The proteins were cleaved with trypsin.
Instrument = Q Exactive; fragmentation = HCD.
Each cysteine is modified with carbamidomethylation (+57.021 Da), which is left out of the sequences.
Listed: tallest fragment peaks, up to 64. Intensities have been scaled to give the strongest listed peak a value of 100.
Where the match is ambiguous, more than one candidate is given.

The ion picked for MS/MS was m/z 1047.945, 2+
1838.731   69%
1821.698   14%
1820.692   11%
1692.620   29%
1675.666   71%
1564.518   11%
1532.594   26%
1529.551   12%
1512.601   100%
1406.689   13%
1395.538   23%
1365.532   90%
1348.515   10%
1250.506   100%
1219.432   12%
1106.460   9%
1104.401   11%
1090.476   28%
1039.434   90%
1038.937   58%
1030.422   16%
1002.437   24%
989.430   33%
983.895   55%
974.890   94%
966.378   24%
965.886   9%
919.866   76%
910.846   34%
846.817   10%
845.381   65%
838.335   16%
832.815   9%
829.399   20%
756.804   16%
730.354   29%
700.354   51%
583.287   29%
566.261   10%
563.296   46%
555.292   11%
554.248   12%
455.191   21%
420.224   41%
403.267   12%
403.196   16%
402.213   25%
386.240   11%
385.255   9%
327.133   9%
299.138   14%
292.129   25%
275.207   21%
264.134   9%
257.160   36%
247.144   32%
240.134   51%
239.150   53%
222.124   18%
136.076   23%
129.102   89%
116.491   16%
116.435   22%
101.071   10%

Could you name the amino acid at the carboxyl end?
Lysine, K.

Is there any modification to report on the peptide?
No, none to report.

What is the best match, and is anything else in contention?
1. KQYYFDCTCEHCQKK | confident

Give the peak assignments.
101.071 is imm Q, 129.102 is y_1-18, 136.076 is imm Y, 239.150 is b_2-18, 240.134 is b_2-17, 257.160 is b_2, 264.134 is int(QY-28), 275.207 is y_2, 292.129 is int(QY), 299.138 is int(YY-28), 327.133 is int(YY), 385.255 is y_3-18, 386.240 is y_3-17, 402.213 is b_3-18, 403.196 is b_3-17, 403.267 is y_3, 420.224 is b_3, 455.191 is int(QYY), 554.248 is int(HCQK), 555.292 is a_4, 563.296 is y_4, 566.261 is b_4-17, 583.287 is b_4, 700.354 is y_5, 730.354 is b_5, 756.804 is y_11(2+), 829.399 is y_6, 838.335 is y_12(2+), 845.381 is b_6, 846.817 is b_12(2+), 910.846 is b_13(2+), 919.866 is y_13(2+), 965.886 is b_14-18(2+), 966.378 is b_14-17(2+), 974.890 is b_14(2+), 983.895 is y_14(2+), 989.430 is y_7, 1038.937 is precursor-18(2+), 1039.434 is precursor-17(2+), 1090.476 is y_8, 1106.460 is b_8, 1250.506 is y_9, 1348.515 is y_10-17, 1365.532 is y_10, 1395.538 is b_10, 1512.601 is y_11, 1532.594 is b_11, 1675.666 is y_12, 1692.620 is b_12, 1820.692 is b_13, 1821.698 is y_13-17, 1838.731 is y_13

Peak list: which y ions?
y2, y3, y4, y5, y6, y7, y8, y9, y10, y11, y12, y13 and y14.

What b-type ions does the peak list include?
b2, b3, b4, b5, b6, b8, b10, b11, b12, b13 and b14.